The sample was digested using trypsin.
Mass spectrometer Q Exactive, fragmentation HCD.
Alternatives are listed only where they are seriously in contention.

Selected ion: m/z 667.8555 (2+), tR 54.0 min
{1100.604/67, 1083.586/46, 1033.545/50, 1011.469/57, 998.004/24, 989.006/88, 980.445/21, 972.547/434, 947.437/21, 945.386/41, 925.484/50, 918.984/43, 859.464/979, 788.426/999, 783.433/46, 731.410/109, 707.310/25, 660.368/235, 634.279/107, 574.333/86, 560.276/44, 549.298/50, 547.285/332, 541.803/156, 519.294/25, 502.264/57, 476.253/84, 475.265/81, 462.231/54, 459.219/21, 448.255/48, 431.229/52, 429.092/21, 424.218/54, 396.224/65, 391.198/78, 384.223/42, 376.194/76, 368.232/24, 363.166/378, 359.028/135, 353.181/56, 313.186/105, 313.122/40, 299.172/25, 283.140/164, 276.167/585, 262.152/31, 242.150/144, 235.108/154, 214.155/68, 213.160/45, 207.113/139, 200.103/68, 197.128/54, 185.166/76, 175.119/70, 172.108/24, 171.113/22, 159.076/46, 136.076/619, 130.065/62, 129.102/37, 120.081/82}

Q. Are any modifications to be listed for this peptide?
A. Modifications to report: none.

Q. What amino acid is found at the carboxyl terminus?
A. Arginine (R).

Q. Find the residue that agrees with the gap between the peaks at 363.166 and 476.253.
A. A gap of 113.087 fits leucine or isoleucine (L/I), residue mass 113.084.

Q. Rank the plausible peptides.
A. YAQLAGALGVDTR, very high, 99%

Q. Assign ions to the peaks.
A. 136.076 is imm Y; 171.113 is internal LG; 172.108 is internal AQ-CO; 175.119 is y1; 200.103 is internal AQ; 207.113 is a2; 214.155 is internal QL-CO; 235.108 is b2; 242.150 is internal QL; 276.167 is y2; 299.172 is internal GALG; 313.186 is internal AQL; 363.166 is b3; 384.223 is internal AQLA; 391.198 is y3; 448.255 is a4; 459.219 is b4-NH3; 476.253 is b4; 519.294 is a5; 541.803 is y11-H2O++; 547.285 is b5; 660.368 is y6; 731.410 is y7; 788.426 is b8; 859.464 is y9; 972.547 is y10; 1083.586 is y11-NH3; 1100.604 is y11